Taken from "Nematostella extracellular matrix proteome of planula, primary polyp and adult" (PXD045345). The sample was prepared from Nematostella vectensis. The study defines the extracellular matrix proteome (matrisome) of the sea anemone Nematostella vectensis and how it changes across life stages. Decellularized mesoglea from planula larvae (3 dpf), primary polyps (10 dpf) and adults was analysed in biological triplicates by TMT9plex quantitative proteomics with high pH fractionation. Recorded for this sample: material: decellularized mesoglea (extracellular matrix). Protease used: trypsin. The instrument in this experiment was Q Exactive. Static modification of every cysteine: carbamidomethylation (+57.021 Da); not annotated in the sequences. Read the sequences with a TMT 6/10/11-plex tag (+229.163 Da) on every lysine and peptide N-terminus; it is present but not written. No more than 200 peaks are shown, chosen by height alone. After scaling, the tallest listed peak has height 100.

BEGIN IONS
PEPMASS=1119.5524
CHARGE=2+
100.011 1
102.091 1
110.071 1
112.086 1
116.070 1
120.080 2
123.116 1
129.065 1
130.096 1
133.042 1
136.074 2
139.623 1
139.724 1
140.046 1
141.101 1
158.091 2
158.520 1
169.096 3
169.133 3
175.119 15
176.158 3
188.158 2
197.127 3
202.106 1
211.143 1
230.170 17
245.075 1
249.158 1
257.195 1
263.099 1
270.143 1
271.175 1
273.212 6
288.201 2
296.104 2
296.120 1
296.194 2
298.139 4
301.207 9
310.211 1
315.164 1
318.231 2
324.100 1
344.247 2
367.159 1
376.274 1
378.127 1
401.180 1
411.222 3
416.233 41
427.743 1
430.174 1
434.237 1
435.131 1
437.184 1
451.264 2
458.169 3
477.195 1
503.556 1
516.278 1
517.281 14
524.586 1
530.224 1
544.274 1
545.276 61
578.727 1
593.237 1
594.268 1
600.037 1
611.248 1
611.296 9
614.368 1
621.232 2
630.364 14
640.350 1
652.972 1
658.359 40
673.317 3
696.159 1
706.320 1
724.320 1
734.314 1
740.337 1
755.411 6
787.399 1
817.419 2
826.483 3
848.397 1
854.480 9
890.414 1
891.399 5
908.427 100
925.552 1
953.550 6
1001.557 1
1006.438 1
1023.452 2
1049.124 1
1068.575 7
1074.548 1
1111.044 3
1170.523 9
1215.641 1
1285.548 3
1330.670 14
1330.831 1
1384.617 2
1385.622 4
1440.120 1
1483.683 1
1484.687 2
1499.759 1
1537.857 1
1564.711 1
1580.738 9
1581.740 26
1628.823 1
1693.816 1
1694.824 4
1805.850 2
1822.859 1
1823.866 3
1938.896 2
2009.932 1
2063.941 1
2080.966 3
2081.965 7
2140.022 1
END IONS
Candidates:
- ADELPVVDFDPAECYLR (confidence 99%)
Calculated mass: 2237.0877 Da; Intensity explained: 82%; Backbone bonds with an ion: 15 of 16; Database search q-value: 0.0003; From protein: Nucleolar protein 6 (NEMVEDRAFT_v1g167381, A7S7H5); Location: 1027-1043; Protein's organism: Nematostella vectensis; Observed mass: 2237.090 Da; Residues the ladder does not order: P11-A12
Fragment annotation:
* 112.086 = imm(R-NH3)
* 120.080 = imm(F)
* 133.042 = imm(C(cam))
* 136.074 = imm(Y)
* 141.101 = internal-PA-CO
* 158.091 = y1-NH3
* 169.096 = internal-PA
* 169.133 = internal-PV-CO
* 175.119 = y1
* 197.127 = internal-PV
* 211.143 = internal-LP
* 230.170 = tag ion
* 245.075 = internal-DE
* 271.175 = y2-NH3
* 273.212 = a1
* 288.201 = y2
* 296.104 = internal-CY-CO
* 296.194 = internal-PVV
* 298.139 = internal-PAE
* 301.207 = b1
* 310.211 = internal-LPV
* 324.100 = internal-CY
* 378.127 = internal-DFD
* 411.222 = internal-PVVD
* 416.233 = b2
* 434.237 = y3-NH3
* 437.184 = internal-CYL
* 451.264 = y3
* 458.169 = internal-PAEC
* 477.195 = internal-VDFD
* 517.281 = a3
* 545.276 = b3
* 594.268 = y4-NH3
* 611.296 = y4
* 621.232 = internal-PAECY
* 630.364 = a4
* 640.350 = b4-H2O
* 658.359 = b4
* 673.317 = internal-PVVDFD
* 734.314 = internal-PAECYL
* 740.337 = y5
* 755.411 = b5
* 826.483 = a6
* 854.480 = b6
* 890.414 = y7-H2O
* 891.399 = y7-NH3
* 908.427 = y7
* 925.552 = a7
* 953.550 = b7
* 1023.452 = y8
* 1068.575 = b8
* 1111.044 = precursor-NH3 2+
* 1170.523 = y9
* 1215.641 = b9
* 1285.548 = y10
* 1330.670 = b10
* 1384.617 = y11
* 1483.683 = y12
* 1580.738 = y13
* 1693.816 = y14
* 1805.850 = y15-NH3
* 1822.859 = y15